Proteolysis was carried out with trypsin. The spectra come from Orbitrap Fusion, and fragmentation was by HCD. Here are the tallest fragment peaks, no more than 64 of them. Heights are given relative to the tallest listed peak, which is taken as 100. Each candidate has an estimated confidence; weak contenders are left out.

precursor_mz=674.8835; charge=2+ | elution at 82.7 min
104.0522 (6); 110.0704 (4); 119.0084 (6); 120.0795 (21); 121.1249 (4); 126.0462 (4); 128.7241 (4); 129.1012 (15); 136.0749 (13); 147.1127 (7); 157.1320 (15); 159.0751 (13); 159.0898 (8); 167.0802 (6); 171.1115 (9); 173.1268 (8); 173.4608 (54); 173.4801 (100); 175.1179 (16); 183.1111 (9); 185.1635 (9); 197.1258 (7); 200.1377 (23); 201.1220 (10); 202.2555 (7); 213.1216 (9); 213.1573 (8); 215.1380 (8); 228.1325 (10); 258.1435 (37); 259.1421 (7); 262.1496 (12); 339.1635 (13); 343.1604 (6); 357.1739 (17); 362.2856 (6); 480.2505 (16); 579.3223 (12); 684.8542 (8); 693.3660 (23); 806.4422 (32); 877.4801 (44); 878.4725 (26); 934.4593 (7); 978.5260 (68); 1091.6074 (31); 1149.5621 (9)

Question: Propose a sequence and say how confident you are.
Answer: TGVLTALNVAFSR
Certainty: 0.99
Runners-up: none found

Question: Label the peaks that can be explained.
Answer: 120.08 [F immonium]; 159.08 [b2+]; 171.11 [internal-VA]; 175.12 [y1+]; 185.16 [internal-VL-CO]; 197.13 [internal-LT-H2O]; 200.14 [internal-LN-CO]; 213.16 [internal-VL]; 215.14 [internal-LT]; 228.13 [internal-LN]; 258.14 [b3+]; 262.15 [y2+]; 480.25 [y4+]; 579.32 [y5+]; 693.37 [y6+]; 806.44 [y7+]; 877.48 [y8+]; 978.53 [y9+]; 1091.61 [y10+]

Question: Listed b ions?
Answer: b2 and b3.

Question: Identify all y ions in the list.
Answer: y1, y2, y4, y5, y6, y7, y8, y9 and y10.

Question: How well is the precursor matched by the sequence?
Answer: The calculated value is m/z 674.8828, and the resulting error is +1.0 ppm.